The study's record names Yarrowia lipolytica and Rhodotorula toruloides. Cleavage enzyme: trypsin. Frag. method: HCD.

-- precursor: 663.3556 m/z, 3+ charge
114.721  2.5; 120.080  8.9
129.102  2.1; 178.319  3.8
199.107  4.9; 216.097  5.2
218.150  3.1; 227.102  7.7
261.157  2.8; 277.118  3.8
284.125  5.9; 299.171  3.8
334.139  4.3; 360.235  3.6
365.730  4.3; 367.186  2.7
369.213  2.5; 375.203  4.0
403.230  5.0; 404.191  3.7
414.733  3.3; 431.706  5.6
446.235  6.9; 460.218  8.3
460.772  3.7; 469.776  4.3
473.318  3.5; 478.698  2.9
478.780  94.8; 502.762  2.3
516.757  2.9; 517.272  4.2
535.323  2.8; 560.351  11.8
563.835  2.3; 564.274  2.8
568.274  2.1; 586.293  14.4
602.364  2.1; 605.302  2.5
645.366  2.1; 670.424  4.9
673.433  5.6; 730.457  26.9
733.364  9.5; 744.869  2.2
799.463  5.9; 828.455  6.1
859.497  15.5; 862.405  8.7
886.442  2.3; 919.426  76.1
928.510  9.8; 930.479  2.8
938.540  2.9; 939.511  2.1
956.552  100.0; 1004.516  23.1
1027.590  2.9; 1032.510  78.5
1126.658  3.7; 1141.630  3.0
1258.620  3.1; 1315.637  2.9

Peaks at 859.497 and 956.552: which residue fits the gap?
A residue mass of 97.053, that of proline (P), matches the observed gap of 97.055.

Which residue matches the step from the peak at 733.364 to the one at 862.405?
For a gap of 129.041, the match is glutamate (E), with residue mass 129.043.

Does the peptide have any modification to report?
No, nothing to report.

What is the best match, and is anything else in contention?
RDQSVFEGLPEGLSLGRK - 99%

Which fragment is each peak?
  120.080 imm(F)
  129.102 y1-H2O
  199.107 internal-PE-CO
  216.097 internal-QS
  227.102 internal-PE
  277.118 internal-FE
  284.125 internal-PEG
  334.139 internal-FEG
  360.235 y3
  365.730 y7²⁺
  367.186 b6²⁺
  431.706 b7²⁺
  460.218 b8²⁺
  469.776 y9-H2O²⁺
  473.318 y4
  478.780 y9²⁺
  516.757 b9²⁺
  535.323 y10²⁺
  560.351 y5
  563.835 y11²⁺
  586.293 b5
  673.433 y6
  730.457 y7
  733.364 b6
  859.497 y8
  862.405 b7
  919.426 b8
  938.540 y9-H2O
  956.552 y9
  1004.516 a9
  1032.510 b9
  1126.658 y11
  1258.620 b11
  1315.637 b12

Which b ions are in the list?
b5, b6, b7, b8, b9, b11 and b12.

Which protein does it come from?
Serine/threonine-protein kinase (Rt10032_c01g0241, A0A511K9U1, Rhodotorula toruloides), residues 121 to 138; the same sequence is also encoded elsewhere (other genes: 2).

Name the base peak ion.
That peak, m/z 956.552, is y9: the last 9 residues (PEGLSLGRK), charge 1+.